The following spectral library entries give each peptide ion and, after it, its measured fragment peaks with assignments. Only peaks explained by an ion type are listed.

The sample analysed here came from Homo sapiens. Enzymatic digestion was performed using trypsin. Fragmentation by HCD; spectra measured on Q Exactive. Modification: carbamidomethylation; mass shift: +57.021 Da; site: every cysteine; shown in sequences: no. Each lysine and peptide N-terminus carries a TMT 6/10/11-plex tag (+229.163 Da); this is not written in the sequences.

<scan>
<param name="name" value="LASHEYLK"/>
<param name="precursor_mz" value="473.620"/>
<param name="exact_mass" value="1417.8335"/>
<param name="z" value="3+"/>
<ions>
<ion mz="102.055" intensity="7" annotation="imm E"/>
<ion mz="110.072" intensity="100" annotation="imm H"/>
<ion mz="136.076" intensity="9" annotation="imm Y"/>
<ion mz="230.171" intensity="28" annotation="intact tag"/>
<ion mz="249.099" intensity="2" annotation="int HE-H2O"/>
<ion mz="267.110" intensity="3" annotation="int HE"/>
<ion mz="310.692" intensity="3" annotation="b4-H2O^2"/>
<ion mz="315.259" intensity="5" annotation="a1"/>
<ion mz="319.695" intensity="13" annotation="b4^2"/>
<ion mz="343.255" intensity="13" annotation="b1"/>
<ion mz="376.276" intensity="43" annotation="y1"/>
<ion mz="384.216" intensity="10" annotation="b5^2"/>
<ion mz="414.293" intensity="11" annotation="b2"/>
<ion mz="465.748" intensity="1" annotation="b6^2"/>
<ion mz="483.315" intensity="7" annotation="b3-H2O"/>
<ion mz="489.361" intensity="19" annotation="y2"/>
<ion mz="501.324" intensity="31" annotation="b3"/>
<ion mz="610.388" intensity="3" annotation="a4"/>
<ion mz="638.389" intensity="6" annotation="b4"/>
<ion mz="652.425" intensity="14" annotation="y3"/>
<ion mz="763.452" intensity="2" annotation="y4-H2O"/>
<ion mz="767.425" intensity="2" annotation="b5"/>
<ion mz="781.467" intensity="6" annotation="y4"/>
</ions>
</scan>
Confidence: 99%

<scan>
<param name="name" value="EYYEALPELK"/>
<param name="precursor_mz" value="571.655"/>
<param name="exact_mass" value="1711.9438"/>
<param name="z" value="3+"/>
<ions>
<ion mz="102.055" intensity="18" annotation="imm E"/>
<ion mz="136.076" intensity="18" annotation="imm Y"/>
<ion mz="199.108" intensity="22" annotation="int PE-CO"/>
<ion mz="227.102" intensity="27" annotation="int PE"/>
<ion mz="230.170" intensity="41" annotation="intact tag"/>
<ion mz="331.218" intensity="3" annotation="a1"/>
<ion mz="358.230" intensity="16" annotation="y4^2"/>
<ion mz="359.213" intensity="20" annotation="b1"/>
<ion mz="376.275" intensity="75" annotation="y1"/>
<ion mz="489.360" intensity="65" annotation="y2"/>
<ion mz="494.283" intensity="3" annotation="a2"/>
<ion mz="522.276" intensity="37" annotation="b2"/>
<ion mz="600.388" intensity="4" annotation="y3-H2O"/>
<ion mz="618.403" intensity="33" annotation="y3"/>
<ion mz="657.345" intensity="11" annotation="a3"/>
<ion mz="685.340" intensity="30" annotation="b3"/>
<ion mz="715.454" intensity="69" annotation="y4"/>
<ion mz="786.390" intensity="13" annotation="a4"/>
<ion mz="814.382" intensity="100" annotation="b4"/>
<ion mz="857.419" intensity="11" annotation="a5"/>
<ion mz="885.418" intensity="58" annotation="b5"/>
</ions>
</scan>
Confidence: 99%

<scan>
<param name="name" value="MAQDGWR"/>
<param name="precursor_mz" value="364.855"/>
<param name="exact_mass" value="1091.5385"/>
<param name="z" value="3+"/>
<ions>
<ion mz="104.053" intensity="5" annotation="imm M"/>
<ion mz="112.087" intensity="12" annotation="imm R-NH3"/>
<ion mz="158.093" intensity="20" annotation="y1-NH3"/>
<ion mz="175.119" intensity="100" annotation="y1"/>
<ion mz="230.171" intensity="85" annotation="intact tag"/>
<ion mz="333.216" intensity="23" annotation="a1"/>
<ion mz="361.211" intensity="57" annotation="b1"/>
<ion mz="404.253" intensity="18" annotation="a2"/>
<ion mz="432.248" intensity="55" annotation="b2"/>
<ion mz="661.306" intensity="5" annotation="y5"/>
</ions>
</scan>
Confidence: 90%